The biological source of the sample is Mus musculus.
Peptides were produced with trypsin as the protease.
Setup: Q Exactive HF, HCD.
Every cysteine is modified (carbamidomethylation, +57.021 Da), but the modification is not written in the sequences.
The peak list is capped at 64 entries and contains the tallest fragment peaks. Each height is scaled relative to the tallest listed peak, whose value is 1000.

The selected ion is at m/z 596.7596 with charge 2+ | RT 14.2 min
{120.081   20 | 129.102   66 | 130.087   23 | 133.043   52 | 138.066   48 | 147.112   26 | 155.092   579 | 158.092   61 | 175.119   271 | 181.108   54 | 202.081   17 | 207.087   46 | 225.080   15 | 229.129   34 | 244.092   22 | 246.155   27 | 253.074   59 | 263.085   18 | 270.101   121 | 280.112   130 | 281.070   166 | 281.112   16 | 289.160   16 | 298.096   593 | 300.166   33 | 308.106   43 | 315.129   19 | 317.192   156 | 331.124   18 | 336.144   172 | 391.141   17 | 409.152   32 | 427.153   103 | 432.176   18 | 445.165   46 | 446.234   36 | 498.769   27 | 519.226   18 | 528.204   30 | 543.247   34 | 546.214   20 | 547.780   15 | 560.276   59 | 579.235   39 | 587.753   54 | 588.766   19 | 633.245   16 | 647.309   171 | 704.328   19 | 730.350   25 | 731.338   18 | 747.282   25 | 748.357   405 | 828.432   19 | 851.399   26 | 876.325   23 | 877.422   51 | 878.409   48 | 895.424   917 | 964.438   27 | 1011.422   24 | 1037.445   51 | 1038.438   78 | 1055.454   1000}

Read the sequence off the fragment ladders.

Charge 2+ and m/z 596.7596 put the neutral mass of the precursor at 1191.505 Da.

y ions: C-terminus first, starting mass water plus a proton (19.018):
y1 175.119: +156.101 = R
y2 246.155: +71.036 = A
y3 317.192: +71.037 = A
y4 446.234: +129.042 = E
y5 560.276: +114.042 = N
y6 647.309: +87.033 = S
y7 748.357: +101.048 = T
y8 895.424: +147.067 = F
y9 1055.454: +160.030 = C(+57.02)
Taking the last y ion from MH+ leaves 137.06 = H

b series, read from the N-terminus, beginning at a proton (1.007):
b2 298.096: +297.089 = a mass that would fit C(+57.02) + H
b3 445.165: +147.069 = F
b4 546.214: +101.049 = T
b5 633.245: +87.031 = S
b6 747.282: +114.037 = N
b7 876.325: +129.043 = E
Between the last b ion and the whole peptide (MH+ - H2O): 298.18 = a gap of unknown composition

The spectrum is assigned to HCFTSNEAAR, calculated mass 1191.509 Da.

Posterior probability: 99%
What each peak is: 175.119 [y1 +R], 246.155 [y2 +A], 317.192 [y3 +A], 446.234 [y4 +E], 560.276 [y5 +N], 647.309 [y6 +S], 748.357 [y7 +T], 895.424 [y8 +F], 1055.454 [y9 +C], 298.096 [b2 +HC], 445.165 [b3 +F], 546.214 [b4 +T], 633.245 [b5 +S], 747.282 [b6 +N], 876.325 [b7 +E], 158.092 [y1-NH3], 229.129 [y2-NH3], 300.166 [y3-NH3], 543.247 [y5-NH3], 730.350 [y7-H2O], 1037.445 [y9-H2O], 1038.438 [y9-NH3], 519.226 [y9-H2O^2], 427.153 [b3-H2O], 528.204 [b4-H2O], 270.101 [a2], 587.753 [p-H2O^2], 202.081 [int SN], 244.092 [int NE], 280.112 [int CF-CO], 308.106 [int CF], 315.129 [int NEA], 331.124 [int SNE], 391.141 [int CFT-H2O], 409.152 [int CFT], 120.081 [immonium F], 133.043 [immonium C(cam)]